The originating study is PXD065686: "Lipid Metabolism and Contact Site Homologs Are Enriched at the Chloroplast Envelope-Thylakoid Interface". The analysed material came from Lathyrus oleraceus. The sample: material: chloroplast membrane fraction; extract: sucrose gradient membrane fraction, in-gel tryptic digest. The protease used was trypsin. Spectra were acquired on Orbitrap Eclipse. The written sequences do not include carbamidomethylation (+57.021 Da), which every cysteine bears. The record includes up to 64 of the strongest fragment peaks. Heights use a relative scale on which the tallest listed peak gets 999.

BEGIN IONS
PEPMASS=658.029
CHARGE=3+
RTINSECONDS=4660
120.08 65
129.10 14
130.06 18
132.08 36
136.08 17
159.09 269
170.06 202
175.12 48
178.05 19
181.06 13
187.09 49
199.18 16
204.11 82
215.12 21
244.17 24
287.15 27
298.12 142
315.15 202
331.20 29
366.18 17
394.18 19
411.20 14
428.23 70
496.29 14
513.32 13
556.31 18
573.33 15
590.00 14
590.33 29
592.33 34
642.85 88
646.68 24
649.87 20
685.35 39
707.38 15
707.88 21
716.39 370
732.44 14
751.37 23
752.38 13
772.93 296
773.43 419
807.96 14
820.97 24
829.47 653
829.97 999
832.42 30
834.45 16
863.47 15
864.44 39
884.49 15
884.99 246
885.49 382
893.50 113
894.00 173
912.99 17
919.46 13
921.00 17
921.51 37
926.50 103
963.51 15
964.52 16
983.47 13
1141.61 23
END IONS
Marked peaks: y1 +R (175.12), y4 +PIQ (513.32), y9 (926.50), y11^2 +TR (592.33), y12^2 +T (642.85), y13^2 +F (716.39), y14^2 +I (772.93), y15^2 +L (829.47), y16^2 +Q (893.50), b2 +WQ (315.15), b3 +L (428.23), y4-NH3 (496.29), y13-H2O^2 (707.38), y16-H2O^2 (884.49), y16-NH3^2 (884.99), b2-NH3 (298.12), b3-NH3 (411.20), a2 (287.15), Imm-F (120.08), Imm-W (159.09), y13-H2O^2 M+1 (707.88), y14^2 M+1 (773.43), y15^2 M+1 (829.97), y16-NH3^2 M+1 (885.49), y16^2 M+1 (894.00)
Top candidate: WQLIFTTRPGTASPIQR, probability 99%
Elemental formula: C90H142N26O24 | Intensity explained: 82% | Protein: Plastid-lipid-associated protein 12 (KIW84_066462, A0A9D5A8M4) | Protein positions: 97-113 | Observed mass: 1971.065 Da | Order not fixed by the main ion series: T7-R8, P9-S13, P14-Q16